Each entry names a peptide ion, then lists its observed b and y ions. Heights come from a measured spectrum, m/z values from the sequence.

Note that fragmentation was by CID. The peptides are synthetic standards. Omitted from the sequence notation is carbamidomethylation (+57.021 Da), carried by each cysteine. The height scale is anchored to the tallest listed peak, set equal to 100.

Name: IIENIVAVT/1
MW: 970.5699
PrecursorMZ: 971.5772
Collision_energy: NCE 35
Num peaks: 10
356.218 1 b3
470.261 2 b4
502.324 1 y5
583.345 4 b5
616.366 1 y6
682.413 8 b6
745.409 1 y7
753.451 17 b7
852.519 100 b8
858.493 1 y8

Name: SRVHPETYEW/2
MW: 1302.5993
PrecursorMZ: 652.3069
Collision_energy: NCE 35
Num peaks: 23
205.097 3 y1
244.140 2 b2
289.164 1 b5^2+
334.140 2 y2
343.209 2 b3
353.685 2 b6^2+
404.209 4 b7^2+
480.268 78 b4
481.206 13 y7^2+
485.741 8 b8^2+
497.203 2 y3
550.262 100 b9^2+
577.320 3 b5
598.251 3 y4
706.363 12 b6
727.293 1 y5
807.411 10 b7
824.346 46 y6
961.405 1 y7
970.474 17 b8
1060.473 1 y8
1099.517 11 b9
1216.575 1 y9

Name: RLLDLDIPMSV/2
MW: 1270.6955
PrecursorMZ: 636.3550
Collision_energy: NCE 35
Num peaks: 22
205.118 3 y2
270.192 1 b2
306.197 1 b5^2+
336.159 1 y3
383.277 1 b3
420.253 1 b7^2+
433.212 84 y4
468.779 3 b8^2+
498.303 1 b4
534.299 3 b9^2+
546.296 3 y5
577.816 23 b10^2+
611.388 4 b5
661.323 1 y6
726.414 4 b6
774.407 1 y7
839.499 100 b7
889.434 1 y8
936.551 1 b8
1002.518 1 y9
1067.592 7 b9
1154.624 1 b10

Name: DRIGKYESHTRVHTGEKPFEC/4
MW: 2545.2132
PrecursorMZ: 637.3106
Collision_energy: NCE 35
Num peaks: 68
179.048 3 y1
245.138 5 b6^3+
272.135 4 b2
288.152 1 b7^3+
308.091 4 y2
317.163 1 b8^3+
362.849 1 b9^3+
367.203 5 b6^2+
385.219 4 b3
396.532 1 b10^3+
401.854 1 y10^3+
405.179 1 y6^2+
431.725 6 b7^2+
442.241 5 b4
448.565 2 b11^3+
455.159 6 y3
475.241 6 b8^2+
481.588 4 b12^3+
484.213 7 y8^2+
487.570 5 y12^3+
527.274 32 b13^3+
533.256 14 y13^3+
543.770 23 b9^2+
552.212 28 y4
552.743 17 y9^2+
560.957 17 b14^3+
562.267 30 y14^3+
570.336 26 b5
579.964 29 b15^3+
594.294 43 b10^2+
602.277 48 y10^2+
605.281 45 y15^3+
622.978 29 b16^3+
659.635 21 y16^3+
665.677 16 b17^3+
672.344 7 b11^2+
680.307 12 y5
680.327 12 y11^2+
698.028 7 b18^3+
721.341 20 y18^3+
721.879 20 b12^2+
730.851 33 y12^2+
733.399 13 b6
759.036 15 y19^3+
790.065 100 b20^3+
790.408 100 b13^2+
799.381 25 y13^2+
809.350 6 y6
840.932 6 b14^2+
842.897 34 y14^2+
862.442 20 b7
866.371 22 y7
869.443 4 b15^2+
907.418 11 y15^2+
933.964 13 b16^2+
949.474 4 b8
967.419 10 y8
988.950 7 y16^2+
998.011 6 b17^2+
1046.538 3 b18^2+
1081.508 1 y18^2+
1086.533 1 b9
1104.478 1 y9
1138.050 1 y19^2+
1187.580 1 b10
1203.546 1 y10
1359.647 1 y11
1597.754 1 y13

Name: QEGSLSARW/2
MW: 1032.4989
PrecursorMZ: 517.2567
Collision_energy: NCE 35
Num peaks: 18
205.097 43 y1
258.108 30 b2
260.137 1 y4^2+
316.679 30 y5^2+
360.195 5 y6^2+
361.198 61 y2
402.162 17 b4
415.212 39 b8^2+
432.235 100 y3
453.227 15 y8^2+
519.267 1 y4
602.278 8 b6
632.352 100 y5
673.315 4 b7
719.383 7 y6
776.405 69 y7
829.416 21 b8
905.448 9 y8

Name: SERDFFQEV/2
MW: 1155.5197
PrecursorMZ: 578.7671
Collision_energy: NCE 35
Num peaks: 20
217.082 2 b2
247.129 9 y2
318.143 8 b5^2+
373.183 5 b3
375.187 8 y3
391.677 1 b6^2+
455.706 7 b7^2+
470.730 1 y7^2+
488.210 3 b4
520.228 100 b8^2+
522.256 5 y4
535.251 1 y8^2+
635.278 9 b5
669.324 1 y5
782.347 21 b6
784.351 2 y6
910.405 42 b7
940.452 2 y7
1039.448 5 b8
1069.495 1 y8

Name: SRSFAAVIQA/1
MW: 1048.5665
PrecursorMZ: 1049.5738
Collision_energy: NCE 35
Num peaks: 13
331.172 6 b3
331.198 6 y3
430.266 1 y4
478.241 4 b4
501.303 4 y5
549.278 9 b5
572.340 3 y6
620.315 19 b6
719.383 23 b7
719.409 23 y7
832.468 29 b8
960.526 100 b9
962.542 5 y9

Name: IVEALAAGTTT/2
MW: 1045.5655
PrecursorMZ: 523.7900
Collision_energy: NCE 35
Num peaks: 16
213.160 7 b2
221.113 4 y2
322.161 4 y3
342.202 13 b3
379.182 31 y4
413.239 42 b4
450.219 90 y5
597.361 100 b6
634.341 7 y7
668.398 68 b7
705.378 9 y8
725.419 7 b8
826.467 8 b9
834.420 4 y9
927.515 8 b10
933.489 2 y10